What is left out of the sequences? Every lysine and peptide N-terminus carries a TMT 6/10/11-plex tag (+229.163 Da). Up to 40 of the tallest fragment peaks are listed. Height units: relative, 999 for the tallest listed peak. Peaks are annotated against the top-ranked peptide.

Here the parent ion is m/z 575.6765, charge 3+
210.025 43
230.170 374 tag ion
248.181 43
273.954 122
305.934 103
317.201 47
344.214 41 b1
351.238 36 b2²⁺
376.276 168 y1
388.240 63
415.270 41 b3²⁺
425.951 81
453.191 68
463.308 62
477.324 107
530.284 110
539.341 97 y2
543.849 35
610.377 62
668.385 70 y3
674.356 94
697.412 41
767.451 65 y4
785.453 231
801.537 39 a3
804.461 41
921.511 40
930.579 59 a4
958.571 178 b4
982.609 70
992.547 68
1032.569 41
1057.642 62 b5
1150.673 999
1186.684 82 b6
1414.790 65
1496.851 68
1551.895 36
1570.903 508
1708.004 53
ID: NKQEVEYK
How sure: 99%
Modifications: only the fixed ones | Formula: C69[13C]12H132N15[15N]3O22 | Calculated monoisotopic mass: 1724.0077 Da | Precursor mass error: -0.0 ppm | Cleavages seen: 7 of 7 | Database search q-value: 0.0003 | From protein: A-kinase anchoring protein 9 (AKAP9, A0A8C0T9C7) | Neutral mass: 1724.008 Da | Residues whose order the peaks leave open: none

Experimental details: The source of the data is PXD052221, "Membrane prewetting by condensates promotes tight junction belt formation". Sample origin: Canis lupus familiaris. enzyme=trypsin. Mass spectrometer used: Orbitrap Fusion Lumos.